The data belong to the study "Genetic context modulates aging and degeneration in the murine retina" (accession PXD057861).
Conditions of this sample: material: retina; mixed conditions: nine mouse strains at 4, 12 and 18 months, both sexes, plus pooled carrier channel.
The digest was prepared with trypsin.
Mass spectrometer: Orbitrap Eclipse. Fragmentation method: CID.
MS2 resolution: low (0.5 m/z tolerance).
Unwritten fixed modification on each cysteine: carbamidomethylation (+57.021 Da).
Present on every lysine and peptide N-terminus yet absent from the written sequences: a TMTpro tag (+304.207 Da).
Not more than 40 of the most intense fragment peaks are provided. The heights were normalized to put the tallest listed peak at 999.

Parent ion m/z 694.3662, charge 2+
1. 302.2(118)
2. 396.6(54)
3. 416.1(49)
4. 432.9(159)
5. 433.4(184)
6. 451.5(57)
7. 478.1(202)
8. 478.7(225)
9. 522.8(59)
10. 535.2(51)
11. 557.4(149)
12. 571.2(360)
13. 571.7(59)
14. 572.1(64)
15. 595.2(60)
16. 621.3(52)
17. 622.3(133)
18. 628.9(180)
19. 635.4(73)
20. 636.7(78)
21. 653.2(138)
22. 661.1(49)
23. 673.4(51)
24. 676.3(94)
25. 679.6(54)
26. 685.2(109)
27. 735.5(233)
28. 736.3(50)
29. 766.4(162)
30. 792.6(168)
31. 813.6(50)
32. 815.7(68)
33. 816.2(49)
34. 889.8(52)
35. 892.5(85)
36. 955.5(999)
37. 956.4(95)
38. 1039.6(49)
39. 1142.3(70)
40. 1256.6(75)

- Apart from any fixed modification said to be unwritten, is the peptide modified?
  No, none to report.

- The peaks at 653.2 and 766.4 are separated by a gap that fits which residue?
  Subtraction gives 113.2, which matches the residue mass of leucine or isoleucine (L/I) (113.1).

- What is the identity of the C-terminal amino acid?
  The residue is leucine or isoleucine (L/I).

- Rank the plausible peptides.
  SMVLGYWDI
Confidence in the match: secure
Alternative assignments: none

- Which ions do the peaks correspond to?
  416.1 y3-NH3, 622.3 b3, 653.2 y5, 685.2 precursor-H2O 2+, 735.5 b4, 736.3 b4 isotope, 766.4 y6, 792.6 b5, 955.5 b6, 956.4 b6 isotope, 1256.6 b8

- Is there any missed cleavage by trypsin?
  No missed cleavages.

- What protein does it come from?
  Glutathione S-transferase Mu 5 (Gstm5, P48774), residues 5 to 13.

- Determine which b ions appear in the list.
  b3, b4, b5, b6 and b8.

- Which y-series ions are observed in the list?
  y5 and y6.